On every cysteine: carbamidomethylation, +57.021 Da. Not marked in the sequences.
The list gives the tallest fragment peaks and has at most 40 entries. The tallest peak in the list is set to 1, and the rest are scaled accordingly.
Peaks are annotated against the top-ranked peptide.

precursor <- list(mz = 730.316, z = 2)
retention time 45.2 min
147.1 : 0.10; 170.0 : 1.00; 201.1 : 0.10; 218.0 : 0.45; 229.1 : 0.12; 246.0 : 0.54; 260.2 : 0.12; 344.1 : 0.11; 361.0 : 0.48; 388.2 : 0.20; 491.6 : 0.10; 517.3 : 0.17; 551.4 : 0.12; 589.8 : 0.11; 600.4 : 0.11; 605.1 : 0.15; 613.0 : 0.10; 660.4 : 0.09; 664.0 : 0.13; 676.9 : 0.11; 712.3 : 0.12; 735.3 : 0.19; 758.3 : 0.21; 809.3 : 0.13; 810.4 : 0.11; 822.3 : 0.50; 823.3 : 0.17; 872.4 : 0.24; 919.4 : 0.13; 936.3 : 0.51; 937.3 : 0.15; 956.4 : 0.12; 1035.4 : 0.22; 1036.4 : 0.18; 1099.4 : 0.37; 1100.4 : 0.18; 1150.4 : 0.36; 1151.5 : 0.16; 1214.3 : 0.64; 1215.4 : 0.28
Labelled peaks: [(147.1, "y_1 +K"), (260.2, "y_2 +L"), (388.2, "y_4 +GA"), (517.3, "y_5 +E"), (735.3, "y_7 +AM[+15.9949]"), (822.3, "y_8 +S"), (936.3, "y_9 +N"), (1099.4, "y_10 +Y"), (1214.3, "y_11 +D"), (246.0, "b_2 +NM"), (361.0, "b_3 +D"), (919.4, "y_9-NH3"), (229.1, "b_2-NH3"), (344.1, "b_3-NH3"), (218.0, "a_2"), (823.3, "y_8 13C"), (937.3, "y_9 13C"), (1100.4, "y_10 13C"), (1215.4, "y_11 13C")]
Leading candidate: NMDYNSAM[+15.9949]EGALK
P(correct): 99%
Alternative assignments: none
Calculated mass: 1458.6119 Da; Matched intensity: 58%; Backbone bonds with an ion: 9 of 12; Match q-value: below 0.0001; Protein match: Glutamine--fructose-6-phosphate aminotransferase [isomerizing] (glmS, D6GSZ2); Observed mass: 1458.617 Da

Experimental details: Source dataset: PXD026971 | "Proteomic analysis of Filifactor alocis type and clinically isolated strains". The sample analysed here came from Filifactor alocis. Plate-grown cells (FAA, anaerobic, 3 days) suspended in PBS, digested with PreOmics iST kit; nano-LC C18 (EASY-Spray) 110 min gradient, Orbitrap Fusion DDA, HCD ion trap MS/MS; pooled reference sample for Progenesis label-free quantification. Sample details: material: cells; medium: fastidious anaerobe agar; time: 3 days; extract: tryptic digest (PreOmics iST). Protease: trypsin. Acquired on Orbitrap Fusion with HCD. MS2 resolution: low (0.5 m/z tolerance).